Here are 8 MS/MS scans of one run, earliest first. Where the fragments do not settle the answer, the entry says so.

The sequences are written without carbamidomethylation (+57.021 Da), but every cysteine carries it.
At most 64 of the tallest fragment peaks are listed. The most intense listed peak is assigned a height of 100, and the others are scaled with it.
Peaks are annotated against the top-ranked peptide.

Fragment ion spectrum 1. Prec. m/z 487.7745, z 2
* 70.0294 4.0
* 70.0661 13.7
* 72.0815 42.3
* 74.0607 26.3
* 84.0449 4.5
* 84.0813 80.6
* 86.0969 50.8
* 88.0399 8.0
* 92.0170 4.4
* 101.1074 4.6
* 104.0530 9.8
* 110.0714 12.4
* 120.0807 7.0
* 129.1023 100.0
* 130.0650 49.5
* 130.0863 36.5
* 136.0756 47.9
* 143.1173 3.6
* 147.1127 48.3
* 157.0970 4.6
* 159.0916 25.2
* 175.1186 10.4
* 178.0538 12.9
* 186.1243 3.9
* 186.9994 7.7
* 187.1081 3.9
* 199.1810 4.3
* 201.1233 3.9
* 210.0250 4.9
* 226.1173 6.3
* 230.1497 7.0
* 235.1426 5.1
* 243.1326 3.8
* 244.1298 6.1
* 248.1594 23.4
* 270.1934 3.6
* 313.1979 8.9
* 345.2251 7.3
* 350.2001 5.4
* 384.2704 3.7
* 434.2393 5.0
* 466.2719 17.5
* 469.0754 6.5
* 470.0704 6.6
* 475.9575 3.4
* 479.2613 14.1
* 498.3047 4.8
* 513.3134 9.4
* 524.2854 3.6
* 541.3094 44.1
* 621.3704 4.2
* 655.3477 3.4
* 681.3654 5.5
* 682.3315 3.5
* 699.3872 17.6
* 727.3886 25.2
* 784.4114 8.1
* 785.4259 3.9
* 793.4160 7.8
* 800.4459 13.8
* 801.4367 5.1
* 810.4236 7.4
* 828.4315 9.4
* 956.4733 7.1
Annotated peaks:
- y1, 147.1127
- y2, 248.1594
- y3, 434.2393
- b1, 157.0970
- b2, 313.1979
- b4, 541.3094
- b5, 727.3886
- b6, 828.4315
- y1-NH3, 130.0863
- y2-H2O, 230.1497
- y6-H2O, 800.4459
- b4-NH3, 524.2854
- b6-H2O, 810.4236
- a1, 129.1023
- a3, 384.2704
- a4, 513.3134
- prec-NH3++, 479.2613
- imm V, 72.0815
- imm T, 74.0607
- imm E-H2O, 84.0449
- imm K-NH3, 84.0813
- imm L/I, 86.0969
- imm K, 101.1074
- imm W, 159.0916
Suggested sequence: [Carbamyl]-LRVEWTK 80%
Observed mass: 973.534 Da

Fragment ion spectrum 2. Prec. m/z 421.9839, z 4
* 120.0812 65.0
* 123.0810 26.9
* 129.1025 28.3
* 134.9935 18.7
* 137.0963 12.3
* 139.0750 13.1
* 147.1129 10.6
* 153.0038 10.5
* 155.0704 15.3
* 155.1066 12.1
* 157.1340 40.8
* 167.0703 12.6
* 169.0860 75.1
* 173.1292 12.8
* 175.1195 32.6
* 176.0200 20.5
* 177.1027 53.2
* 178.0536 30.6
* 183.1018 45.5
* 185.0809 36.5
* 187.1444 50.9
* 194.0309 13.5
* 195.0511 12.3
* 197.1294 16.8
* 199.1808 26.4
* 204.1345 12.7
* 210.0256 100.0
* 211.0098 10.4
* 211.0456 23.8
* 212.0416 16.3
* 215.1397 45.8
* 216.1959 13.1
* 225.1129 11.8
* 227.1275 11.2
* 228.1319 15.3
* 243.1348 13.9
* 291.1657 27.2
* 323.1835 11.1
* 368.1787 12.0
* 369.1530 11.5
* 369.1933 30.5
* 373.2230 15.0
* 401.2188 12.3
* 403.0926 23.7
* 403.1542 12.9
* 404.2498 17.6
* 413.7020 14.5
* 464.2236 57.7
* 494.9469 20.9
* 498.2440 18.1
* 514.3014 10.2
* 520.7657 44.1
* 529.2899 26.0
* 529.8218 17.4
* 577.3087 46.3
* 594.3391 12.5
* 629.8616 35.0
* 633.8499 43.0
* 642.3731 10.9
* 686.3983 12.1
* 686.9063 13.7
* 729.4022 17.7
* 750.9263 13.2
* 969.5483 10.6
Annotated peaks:
- y1, 175.1195
- y4, 498.2440
- y7++, 413.7020
- y8++, 464.2236
- y9++, 520.7657
- y10++, 577.3087
- y11++, 633.8499
- b11++, 594.3391
- b4-H2O, 401.2188
- b5-H2O, 514.3014
- a2, 177.1027
- imm F, 120.0812
Suggested sequence: GFTIILLTGRDEGHR 99%
Bond coverage: 7 of 14 | Observed mass: 1683.906 Da

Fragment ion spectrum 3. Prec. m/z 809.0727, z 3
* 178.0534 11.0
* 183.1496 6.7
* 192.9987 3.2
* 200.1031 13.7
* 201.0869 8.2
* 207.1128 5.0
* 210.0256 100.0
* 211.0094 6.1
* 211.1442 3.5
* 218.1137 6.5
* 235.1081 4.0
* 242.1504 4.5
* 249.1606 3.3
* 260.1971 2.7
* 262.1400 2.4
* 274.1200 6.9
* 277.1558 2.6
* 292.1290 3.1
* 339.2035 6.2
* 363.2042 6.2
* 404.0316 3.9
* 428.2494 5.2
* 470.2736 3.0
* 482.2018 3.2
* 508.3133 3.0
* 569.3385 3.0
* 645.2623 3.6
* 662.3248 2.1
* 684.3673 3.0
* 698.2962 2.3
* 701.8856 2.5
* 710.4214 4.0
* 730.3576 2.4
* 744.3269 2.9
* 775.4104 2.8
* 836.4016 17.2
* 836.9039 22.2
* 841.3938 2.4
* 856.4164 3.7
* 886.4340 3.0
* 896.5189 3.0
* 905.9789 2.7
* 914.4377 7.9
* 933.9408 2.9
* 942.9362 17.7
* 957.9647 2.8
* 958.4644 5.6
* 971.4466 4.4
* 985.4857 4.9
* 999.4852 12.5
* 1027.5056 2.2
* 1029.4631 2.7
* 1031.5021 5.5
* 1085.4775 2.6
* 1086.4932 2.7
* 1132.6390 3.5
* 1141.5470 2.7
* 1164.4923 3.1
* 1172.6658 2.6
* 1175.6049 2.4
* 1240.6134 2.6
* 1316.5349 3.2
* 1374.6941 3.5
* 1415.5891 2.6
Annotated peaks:
- y2, 218.1137
- y4, 428.2494
- b5, 470.2736
- b6, 569.3385
- b7, 684.3673
- b9, 856.4164
- b10, 971.4466
- b12, 1141.5470
- b13, 1240.6134
- b18++, 942.9362
- b19++, 999.4852
- y2-H2O, 200.1031
- y2-NH3, 201.0869
- y22-H2O++, 1175.6049
- b18-H2O++, 933.9408
Suggested sequence: GKGQVVDGDN[Deamidated]GIVYTHQDIPIQA 90%
Bond coverage: 10 of 22 | Observed mass: 2424.196 Da

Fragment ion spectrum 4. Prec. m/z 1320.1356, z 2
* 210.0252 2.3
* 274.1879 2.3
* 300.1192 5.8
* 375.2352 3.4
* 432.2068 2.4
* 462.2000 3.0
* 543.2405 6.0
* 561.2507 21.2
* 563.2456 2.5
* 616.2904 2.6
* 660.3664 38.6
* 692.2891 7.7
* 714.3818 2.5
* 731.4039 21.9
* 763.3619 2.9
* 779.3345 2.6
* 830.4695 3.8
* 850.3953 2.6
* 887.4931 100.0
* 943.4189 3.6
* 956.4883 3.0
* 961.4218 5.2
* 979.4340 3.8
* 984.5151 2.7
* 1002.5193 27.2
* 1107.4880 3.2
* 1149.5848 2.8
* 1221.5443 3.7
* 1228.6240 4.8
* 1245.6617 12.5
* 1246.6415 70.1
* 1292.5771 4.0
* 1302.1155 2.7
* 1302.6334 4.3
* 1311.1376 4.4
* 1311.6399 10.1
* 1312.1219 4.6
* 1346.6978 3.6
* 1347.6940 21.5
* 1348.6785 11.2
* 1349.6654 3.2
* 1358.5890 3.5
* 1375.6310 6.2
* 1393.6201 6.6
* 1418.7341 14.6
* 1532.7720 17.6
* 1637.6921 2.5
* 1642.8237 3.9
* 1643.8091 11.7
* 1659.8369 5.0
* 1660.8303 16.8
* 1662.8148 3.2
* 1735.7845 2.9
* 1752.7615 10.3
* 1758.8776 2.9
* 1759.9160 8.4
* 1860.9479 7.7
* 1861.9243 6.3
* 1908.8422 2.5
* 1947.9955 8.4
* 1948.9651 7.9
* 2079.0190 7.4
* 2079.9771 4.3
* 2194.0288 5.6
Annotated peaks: -
Suggested sequence: no confident match
Observed mass: 2638.257 Da

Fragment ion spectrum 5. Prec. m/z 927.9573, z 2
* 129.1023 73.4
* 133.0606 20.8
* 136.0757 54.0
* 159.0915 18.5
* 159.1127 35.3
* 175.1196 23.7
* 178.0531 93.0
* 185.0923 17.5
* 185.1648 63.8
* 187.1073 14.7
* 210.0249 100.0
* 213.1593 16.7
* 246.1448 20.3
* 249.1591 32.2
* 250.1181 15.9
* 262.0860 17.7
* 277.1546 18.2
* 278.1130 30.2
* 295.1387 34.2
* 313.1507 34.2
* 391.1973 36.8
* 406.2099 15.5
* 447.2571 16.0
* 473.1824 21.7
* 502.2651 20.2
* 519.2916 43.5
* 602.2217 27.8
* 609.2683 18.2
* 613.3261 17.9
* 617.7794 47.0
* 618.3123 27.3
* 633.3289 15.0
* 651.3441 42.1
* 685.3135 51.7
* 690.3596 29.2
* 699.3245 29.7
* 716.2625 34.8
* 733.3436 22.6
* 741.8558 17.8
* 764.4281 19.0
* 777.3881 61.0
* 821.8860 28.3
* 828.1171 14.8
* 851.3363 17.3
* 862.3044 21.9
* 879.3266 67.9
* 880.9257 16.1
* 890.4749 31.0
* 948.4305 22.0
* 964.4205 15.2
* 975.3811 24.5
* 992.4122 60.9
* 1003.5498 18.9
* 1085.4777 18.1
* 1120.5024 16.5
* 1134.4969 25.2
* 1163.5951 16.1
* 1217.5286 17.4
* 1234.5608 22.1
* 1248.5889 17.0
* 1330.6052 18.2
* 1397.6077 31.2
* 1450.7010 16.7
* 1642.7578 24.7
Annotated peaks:
- y1, 133.0606
- y2, 246.1448
- y5, 651.3441
- y6, 764.4281
- y10, 1330.6052
- y13, 1642.7578
- y13++, 821.8860
- b2, 213.1593
- y3-H2O, 391.1973
- a2, 185.1648
- imm Y, 136.0757
Suggested sequence: VIPSQCENYIKNYIN 85%
Bond coverage: 6 of 14 | Observed mass: 1853.900 Da

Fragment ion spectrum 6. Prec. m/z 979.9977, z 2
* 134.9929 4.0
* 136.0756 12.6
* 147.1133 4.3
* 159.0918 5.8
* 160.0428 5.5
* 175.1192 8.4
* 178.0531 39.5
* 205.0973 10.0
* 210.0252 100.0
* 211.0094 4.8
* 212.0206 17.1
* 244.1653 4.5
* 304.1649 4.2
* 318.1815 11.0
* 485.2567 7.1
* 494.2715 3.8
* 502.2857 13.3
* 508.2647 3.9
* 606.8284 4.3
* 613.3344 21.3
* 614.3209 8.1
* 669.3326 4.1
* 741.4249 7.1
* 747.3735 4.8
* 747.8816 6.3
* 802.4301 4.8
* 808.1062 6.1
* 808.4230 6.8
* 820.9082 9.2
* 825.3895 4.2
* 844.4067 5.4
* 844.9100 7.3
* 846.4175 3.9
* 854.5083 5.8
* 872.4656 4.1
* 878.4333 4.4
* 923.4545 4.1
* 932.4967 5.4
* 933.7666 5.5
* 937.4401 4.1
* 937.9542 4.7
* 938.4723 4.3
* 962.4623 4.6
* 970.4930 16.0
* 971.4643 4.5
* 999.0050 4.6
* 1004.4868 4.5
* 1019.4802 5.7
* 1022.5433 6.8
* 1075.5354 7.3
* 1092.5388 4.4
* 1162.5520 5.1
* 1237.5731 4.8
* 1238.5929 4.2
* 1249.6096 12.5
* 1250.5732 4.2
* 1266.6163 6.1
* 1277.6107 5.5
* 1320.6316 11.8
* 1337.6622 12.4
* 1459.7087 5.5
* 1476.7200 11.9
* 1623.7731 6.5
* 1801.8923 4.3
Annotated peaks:
- y1, 175.1192
- y5, 502.2857
- y12, 1266.6163
- y13, 1337.6622
- y13++, 669.3326
- y15++, 747.3735
- y16++, 820.9082
- b2, 205.0973
- b3, 318.1815
- y5-NH3, 485.2567
- y9-NH3, 1004.4868
- y10-NH3, 1075.5354
- y11-NH3, 1162.5520
- y12-NH3, 1249.6096
- y13-NH3, 1320.6316
- y15-NH3, 1476.7200
- y16-NH3, 1623.7731
- prec-H2O++, 970.4930
- internal FGV, 304.1649
- imm Y, 136.0756
- y15++ M+1, 747.8816
Suggested sequence: GFIFGVASSAYQVEGGRGR selected as M+1 90%
Bond coverage: 7 of 18 | Species: Arabidopsis thaliana | Observed mass: 1957.981 Da (M+1 peak)

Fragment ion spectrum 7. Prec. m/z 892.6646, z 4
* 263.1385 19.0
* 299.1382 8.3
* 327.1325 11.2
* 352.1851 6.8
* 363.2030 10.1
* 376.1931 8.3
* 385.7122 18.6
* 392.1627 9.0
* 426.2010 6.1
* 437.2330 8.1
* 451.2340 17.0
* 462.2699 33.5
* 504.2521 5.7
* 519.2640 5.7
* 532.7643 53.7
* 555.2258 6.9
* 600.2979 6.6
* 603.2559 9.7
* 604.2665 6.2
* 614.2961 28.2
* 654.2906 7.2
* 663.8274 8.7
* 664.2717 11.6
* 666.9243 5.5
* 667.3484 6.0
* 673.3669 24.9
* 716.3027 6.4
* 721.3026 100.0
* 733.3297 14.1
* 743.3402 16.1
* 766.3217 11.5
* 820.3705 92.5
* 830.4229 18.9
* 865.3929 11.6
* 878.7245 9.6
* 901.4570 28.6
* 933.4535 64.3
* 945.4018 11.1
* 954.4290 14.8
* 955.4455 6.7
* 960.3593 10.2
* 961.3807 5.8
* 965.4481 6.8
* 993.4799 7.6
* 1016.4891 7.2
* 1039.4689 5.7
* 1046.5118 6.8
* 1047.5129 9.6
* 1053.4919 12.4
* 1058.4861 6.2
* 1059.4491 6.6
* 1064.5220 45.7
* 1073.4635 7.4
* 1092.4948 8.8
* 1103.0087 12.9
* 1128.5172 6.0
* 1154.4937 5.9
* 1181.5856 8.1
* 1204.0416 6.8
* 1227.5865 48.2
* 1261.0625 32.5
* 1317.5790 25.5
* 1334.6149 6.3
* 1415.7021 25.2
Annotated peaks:
- y4, 376.1931
- y5, 504.2521
- y6, 664.2717
- y7, 721.3026
- y8, 820.3705
- y9, 933.4535
- b8, 733.3297
- b10, 945.4018
- b11, 1092.4948
- b13, 1334.6149
- b21++, 1103.0087
- b23++, 1204.0416
- b24++, 1261.0625
- b25++, 1317.5790
- b25+++, 878.7245
- b8-NH3, 716.3027
Suggested sequence: GASGMSKNPDFLEQVSSHFGQSDNIIVGCQSGGR selected as M+1 75%; GASGMSKNPDFLEQVSSHFGQSDN[Deamidated]IIVGCQSGGR 10%
Observed mass: 3566.629 Da (M+1 peak)

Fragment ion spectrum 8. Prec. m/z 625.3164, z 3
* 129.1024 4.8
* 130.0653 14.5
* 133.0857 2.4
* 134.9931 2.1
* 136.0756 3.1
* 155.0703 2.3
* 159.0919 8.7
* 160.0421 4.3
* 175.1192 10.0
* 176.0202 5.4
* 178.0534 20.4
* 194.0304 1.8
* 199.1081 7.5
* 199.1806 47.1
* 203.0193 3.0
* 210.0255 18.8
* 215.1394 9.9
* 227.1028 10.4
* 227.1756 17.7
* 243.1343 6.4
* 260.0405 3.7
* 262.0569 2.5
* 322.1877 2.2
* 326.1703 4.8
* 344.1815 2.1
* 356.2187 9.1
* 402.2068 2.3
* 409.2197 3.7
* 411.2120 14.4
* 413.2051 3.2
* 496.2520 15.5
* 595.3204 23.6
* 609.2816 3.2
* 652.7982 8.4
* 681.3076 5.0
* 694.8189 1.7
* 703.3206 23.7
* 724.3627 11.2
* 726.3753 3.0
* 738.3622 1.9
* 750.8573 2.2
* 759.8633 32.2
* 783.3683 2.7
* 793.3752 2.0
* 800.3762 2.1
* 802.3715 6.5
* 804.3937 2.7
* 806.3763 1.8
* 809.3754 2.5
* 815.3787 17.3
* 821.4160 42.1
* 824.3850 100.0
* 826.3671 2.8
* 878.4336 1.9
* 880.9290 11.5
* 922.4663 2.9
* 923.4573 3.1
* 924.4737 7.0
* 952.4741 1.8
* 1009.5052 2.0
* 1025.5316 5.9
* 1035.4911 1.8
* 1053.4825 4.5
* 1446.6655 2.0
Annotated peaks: -
Suggested sequence: none found
Observed mass: 1872.927 Da

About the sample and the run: Source organism: Arabidopsis thaliana. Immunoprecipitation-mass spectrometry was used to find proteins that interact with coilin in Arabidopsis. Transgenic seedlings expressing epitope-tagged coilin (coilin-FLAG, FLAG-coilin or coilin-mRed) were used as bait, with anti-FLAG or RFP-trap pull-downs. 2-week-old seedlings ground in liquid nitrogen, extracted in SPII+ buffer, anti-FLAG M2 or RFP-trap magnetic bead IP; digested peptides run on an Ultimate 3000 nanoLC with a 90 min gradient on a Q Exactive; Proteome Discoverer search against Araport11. The sample: strain: Col-0; material: seedlings; time: 2 weeks old. The proteins had been digested by trypsin. MS/MS on Q Exactive, fragmentation by HCD.